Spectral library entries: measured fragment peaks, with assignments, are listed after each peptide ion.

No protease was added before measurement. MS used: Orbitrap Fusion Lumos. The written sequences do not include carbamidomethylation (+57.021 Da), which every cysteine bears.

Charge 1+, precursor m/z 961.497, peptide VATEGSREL
110.072 16%
112.086 2% = immonium R-NH3
115.086 4%
129.102 11%
138.054 4%
159.091 2%
171.111 4% = b2
175.118 3%
187.106 4%
195.086 3%
226.154 2%
227.112 3%
231.096 3%
243.132 3% = y2-H2O
254.148 5%
272.159 4% = b3
284.134 5%
288.117 2% = TEG internal
383.189 5% = b4-H2O
395.165 5%
400.218 8%
401.201 3% = b4
413.175 11%
417.244 4% = y3
423.196 4%
440.211 2% = b5-H2O
448.212 4%
496.214 4%
504.275 3% = y4
514.223 7%
524.206 4%
526.256 2%
527.245 3% = b6-H2O
542.218 3%
544.271 3% = y5-NH3
561.297 38% = y5
643.264 5%
661.660 2%
666.320 3%
673.363 4% = a7
684.327 5% = b7-NH3
690.342 4% = y6
701.355 19% = b7
719.369 6%
756.350 4%
785.374 3%
788.378 5%
791.386 4% = y7
795.362 4%
802.402 15% = a8
804.375 4%
812.386 2% = b8-H2O
813.373 6% = b8-NH3
830.395 13% = b8
848.408 100%
913.474 3%
915.482 3%
916.127 3%
917.464 22%
919.465 4%
931.475 4%
943.489 25% = precursor-H2O
944.466 15% = precursor-NH3
945.889 3%
Conf.: 0.99